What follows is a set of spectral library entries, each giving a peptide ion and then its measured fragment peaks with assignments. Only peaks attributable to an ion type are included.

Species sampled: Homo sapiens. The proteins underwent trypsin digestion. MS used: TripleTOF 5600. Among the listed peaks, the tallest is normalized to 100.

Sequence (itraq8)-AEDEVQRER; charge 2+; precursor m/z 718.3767
1) 620.315(100) "b3"
2) 376.245(56) "b1"
3) 816.422(51) "y6"
4) 1261.638(41) "b8"
5) 286.152(33) "y2-H2O"
6) 304.164(30) "y2"
7) 799.399(26) "y6-NH3"
8) 631.318(24) "b8(2+)"
9) 505.300(18) "b2"
10) 749.353(18) "b4"
11) 976.507(18) "b6"
12) 1042.478(18) "y8-H2O"
Posterior probability: 0.99

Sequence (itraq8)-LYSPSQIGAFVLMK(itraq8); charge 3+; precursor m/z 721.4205
1) 582.359(100) "y2"
2) 451.317(86) "y1"
3) 695.440(80) "y3"
4) 668.388(73) "b3"
5) 418.294(69) "b1"
6) 581.354(66) "b2"
7) 980.534(51) "b6"
8) 650.381(28) "b3-H2O"
9) 794.512(24) "y4"
10) 1150.646(22) "b8"
11) 305.212(20) "whole tag"
12) 219.151(15) "int. FV-CO"
13) 136.076(11) "Y immonium"
14) 941.574(10) "y5"
15) 247.145(8) "int. FV"
16) 171.114(8) "int. IG"
17) 553.359(8) "a2"
18) 1221.678(8) "b9"
19) 101.072(8) "Q immonium"
20) 1069.637(7) "y7"
21) 962.526(7) "b6-H2O"
22) 852.484(7) "b5"
Posterior probability: 0.99

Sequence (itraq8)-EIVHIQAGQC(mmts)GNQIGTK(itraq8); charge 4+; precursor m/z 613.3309
1) 609.385(100) "y3"
2) 451.315(76) "y1"
3) 646.406(60) "b3"
4) 110.070(59) "H immonium"
5) 783.470(46) "b4"
6) 434.250(42) "b1"
7) 547.340(37) "b2"
8) 305.212(28) "whole tag"
9) 1024.605(22) "b6"
10) 552.363(19) "y2"
11) 640.870(19) "b9(2+)"
12) 591.371(18) "y3-H2O"
13) 101.070(14) "Q immonium"
14) 722.477(14) "y4"
Posterior probability: 0.99

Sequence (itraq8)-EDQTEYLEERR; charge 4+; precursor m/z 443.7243
1) 434.255(100) "b1"
2) 175.119(97) "y1"
3) 136.076(93) "Y immonium"
4) 549.281(65) "b2"
5) 305.212(45) "whole tag"
6) 1095.549(44) "y8"
7) 433.227(39) "y6(2+)"
8) 677.339(29) "b3"
9) 685.370(26) "y5-NH3"
10) 331.224(25) "y2"
11) 572.280(20) "y4-NH3"
Posterior probability: 0.99